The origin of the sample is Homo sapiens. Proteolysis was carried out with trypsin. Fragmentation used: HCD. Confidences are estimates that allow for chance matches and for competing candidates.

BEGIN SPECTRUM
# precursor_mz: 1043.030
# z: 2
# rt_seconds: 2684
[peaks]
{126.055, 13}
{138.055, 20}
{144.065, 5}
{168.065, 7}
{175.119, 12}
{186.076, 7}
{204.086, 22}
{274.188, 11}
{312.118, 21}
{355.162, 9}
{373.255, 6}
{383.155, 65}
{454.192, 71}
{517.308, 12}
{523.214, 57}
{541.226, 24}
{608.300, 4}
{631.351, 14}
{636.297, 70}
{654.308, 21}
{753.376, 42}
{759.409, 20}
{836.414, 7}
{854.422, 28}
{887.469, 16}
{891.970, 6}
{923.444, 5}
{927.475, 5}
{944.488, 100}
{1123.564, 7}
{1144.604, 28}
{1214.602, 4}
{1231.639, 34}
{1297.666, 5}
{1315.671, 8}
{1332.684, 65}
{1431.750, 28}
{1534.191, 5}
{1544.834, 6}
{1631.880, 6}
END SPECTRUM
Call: [Gln->pyro-Glu]-QEAAASLVTSTVGQQNGSVVR [high, 99%]
Explained intensity: 88%
Bonds covered: 16 of 20
Taxon: Homo sapiens
Observed mass: 2084.045 Da
Peaks accounted for: 175.119 (y1), 274.188 (y2), 312.118 (b3), 355.162 (a4), 373.255 (y3), 383.155 (b4), 454.192 (b5), 517.308 (y5), 523.214 (b6-H2O), 541.226 (b6), 631.351 (y6), 636.297 (b7-H2O), 654.308 (b7), 753.376 (b8), 759.409 (y7), 836.414 (b9-H2O), 854.422 (b9), 887.469 (y8), 923.444 (b10-H2O), 944.488 (y9), 1123.564 (b12-H2O), 1144.604 (y11), 1214.602 (y12-NH3), 1231.639 (y12), 1332.684 (y13), 1431.750 (y14), 1544.834 (y15), 1631.880 (y16)